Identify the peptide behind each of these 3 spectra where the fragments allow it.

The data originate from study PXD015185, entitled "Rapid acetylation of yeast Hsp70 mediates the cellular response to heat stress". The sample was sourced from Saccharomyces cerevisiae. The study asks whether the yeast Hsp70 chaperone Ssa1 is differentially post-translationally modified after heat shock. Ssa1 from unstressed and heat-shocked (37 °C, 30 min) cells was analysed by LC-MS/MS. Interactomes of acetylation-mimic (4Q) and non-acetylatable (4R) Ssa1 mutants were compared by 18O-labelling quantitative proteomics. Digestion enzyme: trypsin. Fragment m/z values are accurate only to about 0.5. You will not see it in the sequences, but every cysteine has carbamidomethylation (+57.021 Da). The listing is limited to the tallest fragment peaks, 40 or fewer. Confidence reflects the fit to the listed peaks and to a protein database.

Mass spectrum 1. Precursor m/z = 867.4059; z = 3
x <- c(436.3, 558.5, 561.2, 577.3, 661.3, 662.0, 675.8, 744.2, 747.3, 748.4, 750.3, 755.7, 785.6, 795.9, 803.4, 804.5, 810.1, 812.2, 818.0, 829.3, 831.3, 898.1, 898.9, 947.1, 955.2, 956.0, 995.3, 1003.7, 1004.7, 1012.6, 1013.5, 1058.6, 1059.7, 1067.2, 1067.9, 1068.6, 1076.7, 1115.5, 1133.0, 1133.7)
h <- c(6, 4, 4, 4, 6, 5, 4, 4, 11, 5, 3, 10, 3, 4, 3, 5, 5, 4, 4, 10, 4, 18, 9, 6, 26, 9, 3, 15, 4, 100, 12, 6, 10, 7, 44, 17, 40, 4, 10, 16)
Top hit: DGYLQNN(+0.98)ATEGDAEHITPDNLRR
Confidence: 55%
Alternative assignments: DGYLQN(+0.98)NATEGDAEHITPDNLRR - 40%
Same sequence; the site is what is uncertain.
Protein: Acetyl-coenzyme A synthetase 2 (ACS2, P52910); Residues: 583-605; Taxon: Saccharomyces cerevisiae
Peak identities, taking the likeliest candidate:
* 436.3 = y7 2+
* 558.5 = y4
* 577.3 = b5
* 661.3 = y11 2+
* 675.8 = b13 2+
* 747.3 = y13 2+
* 755.7 = y20 3+
* 812.2 = y14 2+
* 829.3 = y22 3+
* 898.1 = y16 2+
* 955.2 = y17 2+ or b18-H2O 2+
* 1003.7 = y18-H2O 2+
* 1012.6 = y18 2+
* 1067.9 = y19-H2O 2+ or y19-NH3 2+
* 1076.7 = y19 2+
* 1133.0 = y20 2+

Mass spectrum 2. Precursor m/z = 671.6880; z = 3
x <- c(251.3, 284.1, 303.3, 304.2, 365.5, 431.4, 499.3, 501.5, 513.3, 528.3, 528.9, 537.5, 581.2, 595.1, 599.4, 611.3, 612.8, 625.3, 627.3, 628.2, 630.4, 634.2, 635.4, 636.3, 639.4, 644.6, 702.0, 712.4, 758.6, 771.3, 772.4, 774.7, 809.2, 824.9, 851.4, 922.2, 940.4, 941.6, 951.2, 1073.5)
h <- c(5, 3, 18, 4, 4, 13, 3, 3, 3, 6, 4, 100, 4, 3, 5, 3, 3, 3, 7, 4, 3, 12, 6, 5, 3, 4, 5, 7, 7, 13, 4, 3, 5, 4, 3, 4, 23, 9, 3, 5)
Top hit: LPADTITLDPN(+0.98)SIGSVDKR
Confidence: 95%
Modifications: deamidation on N11; Error: -0.2 ppm; Protein: U3 small nucleolar RNA-associated protein 7 (UTP7, P40055); Residues: 437-455; Taxon: Saccharomyces cerevisiae
Peak identities:
* 303.3 = y2
* 431.4 = y8 2+
* 499.3 = y4-H2O
* 537.5 = y10 2+
* 611.3 = b6
* 634.2 = y18 3+
* 702.0 = y13 2+
* 712.4 = b7
* 758.6 = y14 2+
* 940.4 = b9
* 941.6 = y18-H2O 2+
* 1073.5 = y10

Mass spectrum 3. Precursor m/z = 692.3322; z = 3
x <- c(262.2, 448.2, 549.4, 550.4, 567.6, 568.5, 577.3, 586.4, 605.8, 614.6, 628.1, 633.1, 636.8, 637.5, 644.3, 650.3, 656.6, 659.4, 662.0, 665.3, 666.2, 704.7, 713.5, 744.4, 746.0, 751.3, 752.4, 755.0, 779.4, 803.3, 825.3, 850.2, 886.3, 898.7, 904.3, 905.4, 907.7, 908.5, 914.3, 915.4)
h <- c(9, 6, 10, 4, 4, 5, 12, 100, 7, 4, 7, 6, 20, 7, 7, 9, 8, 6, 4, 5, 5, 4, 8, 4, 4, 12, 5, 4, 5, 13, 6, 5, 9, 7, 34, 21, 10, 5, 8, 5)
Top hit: FLEKN(+0.98)GITPCYTTTADSR
Confidence: 45%
Alternative assignments: FIEKN(+0.98)GITPCYTTTADSR - 45%
I/L variants: identical fragment masses.
Peak identities, taking the likeliest candidate:
* 262.2 = y2
* 448.2 = y4
* 549.4 = y5
* 550.4 = y5 iso1
* 577.3 = y10-H2O 2+
* 586.4 = y10 2+
* 636.8 = y11 2+
* 650.3 = y6
* 751.3 = y7
* 752.4 = y7 iso1
* 779.4 = y14 2+
* 803.3 = b7
* 886.3 = b8-H2O
* 904.3 = b8
* 905.4 = b8 iso1
* 907.7 = b16 2+ or y16 2+
* 914.3 = y8
* 915.4 = y8 iso1